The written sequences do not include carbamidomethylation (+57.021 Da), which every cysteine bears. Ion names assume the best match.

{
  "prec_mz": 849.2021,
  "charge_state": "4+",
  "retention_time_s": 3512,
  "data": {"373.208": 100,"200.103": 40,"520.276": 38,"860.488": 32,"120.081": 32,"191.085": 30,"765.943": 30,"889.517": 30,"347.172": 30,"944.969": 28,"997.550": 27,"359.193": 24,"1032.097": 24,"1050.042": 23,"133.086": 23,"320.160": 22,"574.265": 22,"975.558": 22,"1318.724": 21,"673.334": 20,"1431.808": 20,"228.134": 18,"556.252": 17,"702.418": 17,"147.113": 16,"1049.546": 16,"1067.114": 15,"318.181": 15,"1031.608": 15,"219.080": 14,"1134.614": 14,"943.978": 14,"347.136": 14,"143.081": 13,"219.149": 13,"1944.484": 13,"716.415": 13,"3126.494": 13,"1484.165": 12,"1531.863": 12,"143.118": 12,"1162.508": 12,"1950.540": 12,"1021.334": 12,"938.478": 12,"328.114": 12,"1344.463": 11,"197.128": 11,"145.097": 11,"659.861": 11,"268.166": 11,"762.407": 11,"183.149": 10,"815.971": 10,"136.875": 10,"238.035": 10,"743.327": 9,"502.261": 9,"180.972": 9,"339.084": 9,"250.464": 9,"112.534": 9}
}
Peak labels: 147.113: y1+; 373.208: y3+; 520.276: y4+; 860.488: y8+; 997.550: y9+; 1134.614: y10+; 1318.724: y12+; 659.861: y12++; 1431.808: y13+; 716.415: y13++; 765.943: y14++; 1067.114: y20++; 219.080: b2+; 347.136: b3+; 574.265: b6+; 673.334: b7+; 1162.508: b12+; 502.261: y4-H2O+; 556.252: b6-H2O+; 191.085: a2+; 228.134: internal GGL; 318.181: internal AFV; 320.160: internal TAF; 120.081: immonium F
Rank 1: SMQGGLVGSDETVALTAFVVIALHHGLAVFPEK
Confidence in the match: 0.99
PTMs: none
Elemental formula: C154H245N39O45S
Precursor error: -0.3 ppm
Intensity explained: 49%
Observed mass: 3392.779 Da

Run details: The enzyme used for digestion was trypsin. Data were collected on Q Exactive.